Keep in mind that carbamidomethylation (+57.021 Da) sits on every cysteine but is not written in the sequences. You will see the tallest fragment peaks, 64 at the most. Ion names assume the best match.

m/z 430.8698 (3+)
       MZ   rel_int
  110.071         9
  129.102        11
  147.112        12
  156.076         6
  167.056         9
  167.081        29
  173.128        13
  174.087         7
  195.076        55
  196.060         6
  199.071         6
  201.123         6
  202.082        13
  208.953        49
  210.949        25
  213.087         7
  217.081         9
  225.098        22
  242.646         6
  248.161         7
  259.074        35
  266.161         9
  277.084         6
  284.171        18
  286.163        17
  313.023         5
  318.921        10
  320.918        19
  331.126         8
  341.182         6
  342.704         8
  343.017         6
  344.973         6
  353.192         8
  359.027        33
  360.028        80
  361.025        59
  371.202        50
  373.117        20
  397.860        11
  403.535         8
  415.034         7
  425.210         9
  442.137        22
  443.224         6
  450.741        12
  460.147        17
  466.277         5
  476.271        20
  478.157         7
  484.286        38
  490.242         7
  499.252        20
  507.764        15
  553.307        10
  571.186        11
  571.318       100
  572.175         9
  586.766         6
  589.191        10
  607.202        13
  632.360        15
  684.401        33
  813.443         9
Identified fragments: y5 571.318, y3 371.202, y4 484.286, b2-H2O 259.074, y6 684.401, internal-SH 225.098, b3-H2O 373.117, y9-NH3^2 499.252, y2 284.171, b4-H2O 460.147, y5^2 286.163, y9^2 507.764, b5 607.202, internal-LS-CO 173.128, internal-NS 202.082, y1 147.112, y8^2 450.741, y1-H2O 129.102, y5-H2O 553.307, b5-H2O 589.191, internal-SLSH 425.210, internal-SE 217.081, y7 813.443, y2-H2O 266.161, H immonium 110.071, y3-H2O 353.192, y6^2 342.704, internal-NSE 331.126, b2-CH4SO 213.087, internal-NS-CO 174.087, b4 478.157, internal-SE-H2O 199.071, y4^2 242.646, internal-LS 201.123, b2 277.084, y4-H2O 466.277
Call: EM[Oxidation]NSELSLSHK (firm, 99%)
PTMs: oxidation on M2
Theoretical neutral mass: 1289.5922 Da

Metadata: Organism of origin: Homo sapiens. Cleavage enzyme: trypsin. The experiment used HCD for fragmentation.